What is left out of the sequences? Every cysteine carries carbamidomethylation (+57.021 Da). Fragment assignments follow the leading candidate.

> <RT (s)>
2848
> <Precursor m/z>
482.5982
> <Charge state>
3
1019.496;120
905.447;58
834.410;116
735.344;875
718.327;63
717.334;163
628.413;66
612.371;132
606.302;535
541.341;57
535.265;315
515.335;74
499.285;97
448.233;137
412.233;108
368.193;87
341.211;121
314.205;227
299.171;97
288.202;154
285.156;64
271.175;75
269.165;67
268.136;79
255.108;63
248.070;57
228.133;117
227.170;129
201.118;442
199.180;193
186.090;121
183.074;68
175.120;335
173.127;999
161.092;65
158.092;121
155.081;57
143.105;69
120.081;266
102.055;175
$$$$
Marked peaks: 102.055 -> Imm-E; 158.092 -> y1-NH3+; 173.127 -> a2+; 175.120 -> y1+; 228.133 -> int(IN); 248.070 -> int(SC); 268.136 -> y4++; 271.175 -> y2-NH3+; 285.156 -> int(NAV); 288.202 -> y2+; 299.171 -> int(INA); 314.205 -> b3+; 448.233 -> y3+; 535.265 -> y4+; 541.341 -> b5+; 606.302 -> y5+; 612.371 -> b6+; 717.334 -> y6-H2O+; 718.327 -> y6-NH3+; 735.344 -> y6+; 834.410 -> y7+; 905.447 -> y8+; 1019.496 -> y9+
Candidate: SLLINAVEASCIR, confident, 99%
Modifications: only the fixed ones
Chemical formula: C61H108N18O20S
Precursor mass error: +1.4 ppm
Explained intensity: 71%
Backbone bonds with an ion: 10 of 12
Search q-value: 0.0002
Neutral mass: 1444.773 Da

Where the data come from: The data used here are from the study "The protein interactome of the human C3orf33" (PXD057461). The sample was taken from Homo sapiens. The sample: strain: U2OS; material: cells; genotype: stable expression of 3xFlag-tagged C3orf33; treatment: anti-Flag affinity purification; medium: DMEM high glucose with 10% FBS; extract: anti-Flag bead eluate (3xFlag peptide competition). Protease: trypsin. Run on Q Exactive.